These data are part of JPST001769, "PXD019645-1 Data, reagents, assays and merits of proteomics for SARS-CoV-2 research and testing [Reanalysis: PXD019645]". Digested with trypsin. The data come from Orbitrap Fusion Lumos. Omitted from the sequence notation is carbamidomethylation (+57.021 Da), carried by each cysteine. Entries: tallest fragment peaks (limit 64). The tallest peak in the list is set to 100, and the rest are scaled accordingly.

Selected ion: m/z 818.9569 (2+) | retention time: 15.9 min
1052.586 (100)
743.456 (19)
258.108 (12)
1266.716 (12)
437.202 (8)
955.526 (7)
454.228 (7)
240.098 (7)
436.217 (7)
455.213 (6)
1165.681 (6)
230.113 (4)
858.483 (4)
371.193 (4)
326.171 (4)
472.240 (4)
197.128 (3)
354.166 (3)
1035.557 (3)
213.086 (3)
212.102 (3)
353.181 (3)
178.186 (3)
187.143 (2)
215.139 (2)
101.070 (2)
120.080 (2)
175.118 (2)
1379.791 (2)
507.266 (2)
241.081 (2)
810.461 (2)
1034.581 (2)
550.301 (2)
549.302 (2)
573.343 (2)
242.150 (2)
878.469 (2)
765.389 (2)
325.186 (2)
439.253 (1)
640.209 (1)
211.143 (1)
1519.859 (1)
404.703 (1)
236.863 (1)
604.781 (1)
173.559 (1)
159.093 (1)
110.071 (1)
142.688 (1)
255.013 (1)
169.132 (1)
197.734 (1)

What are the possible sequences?
QEITLPPDGLWVLR (99%)

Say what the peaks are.
a(1)+ at 101.07, Imm-W at 159.09, y(1)+ at 175.12, int(IT-CO) at 187.14, int(IT-H2O) at 197.13, int(LP) at 211.14, int(PD) at 213.09, int(IT) at 215.14, a(2)+ at 230.11, b(2)-H2O+ at 240.10, b(2)-NH3+ at 241.08, b(2)+ at 258.11, b(3)-H2O+ at 353.18, b(3)-NH3+ at 354.17, b(3)+ at 371.19, b(4)-H2O+ at 454.23, b(4)-NH3+ at 455.21, b(4)+ at 472.24, y(4)+ at 573.34, y(6)+ at 743.46, y(7)+ at 858.48, y(8)+ at 955.53, y(9)-H2O+ at 1034.58, y(9)-NH3+ at 1035.56, y(9)+ at 1052.59, y(10)+ at 1165.68, y(11)+ at 1266.72, y(12)+ at 1379.79

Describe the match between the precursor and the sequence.
Since the calculated m/z is 818.9565, the error works out to +0.5 ppm.

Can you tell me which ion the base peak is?
m/z 1052.586 is labelled y(9)+, which refers to the last 9 residues (PPDGLWVLR), charge 1+.

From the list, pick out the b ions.
b2, b3 and b4.